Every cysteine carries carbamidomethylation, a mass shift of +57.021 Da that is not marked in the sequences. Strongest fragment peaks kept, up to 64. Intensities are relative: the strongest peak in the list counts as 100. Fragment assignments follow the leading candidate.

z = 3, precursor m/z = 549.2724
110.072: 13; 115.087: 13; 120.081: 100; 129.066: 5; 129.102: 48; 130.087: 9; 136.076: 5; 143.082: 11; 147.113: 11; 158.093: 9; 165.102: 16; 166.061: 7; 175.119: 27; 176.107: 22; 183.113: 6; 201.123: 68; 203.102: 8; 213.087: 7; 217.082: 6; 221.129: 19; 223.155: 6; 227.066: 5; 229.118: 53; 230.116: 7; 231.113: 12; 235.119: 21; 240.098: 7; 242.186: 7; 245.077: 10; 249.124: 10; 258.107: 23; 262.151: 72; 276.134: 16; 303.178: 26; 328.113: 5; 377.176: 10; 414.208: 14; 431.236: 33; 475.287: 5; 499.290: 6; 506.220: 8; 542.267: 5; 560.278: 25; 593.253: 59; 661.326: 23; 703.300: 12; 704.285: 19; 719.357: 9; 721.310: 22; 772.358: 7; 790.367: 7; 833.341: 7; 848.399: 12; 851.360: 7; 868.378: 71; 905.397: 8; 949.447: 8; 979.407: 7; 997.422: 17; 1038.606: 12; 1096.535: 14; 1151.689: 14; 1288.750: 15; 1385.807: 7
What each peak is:
431.236,y4
175.119,y1
303.178,y3
560.278,y5
661.326,y6
414.208,y4-NH3
158.093,y1-NH3
905.397,y8
772.358,y7-H2O
790.367,y7
242.186,b2
499.290,b4
542.267,y5-H2O
Best candidate: LKQELEDETEQGAR - very strong
Mods: none
Elemental formula: C67H112N20O28
Calculated mass: 1644.7955 Da
Precursor error: -0.1 ppm
Matched intensity: 17%
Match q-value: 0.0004
Protein: RNA helicase (LOC118277106, A0A9R0EQ90)
Residues: 140-153
Observed mass: 1644.795 Da
Residues whose order the peaks leave open: L1-K2, Q3-E4, L5-E6, G12-A13

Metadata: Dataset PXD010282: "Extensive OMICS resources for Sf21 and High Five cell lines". Organisms in this study: Spodoptera frugiperda and Trichoplusia ni. Recorded for this sample: strain: Sf21; material: cells; extract: tryptic peptides, high pH reversed-phase prefractionated; method: MaxQuant Andromeda peak list, HCD FTMS. Proteins were cut into peptides with trypsin. Fragments with a clear isotope pattern were recalculated as singly charged ions.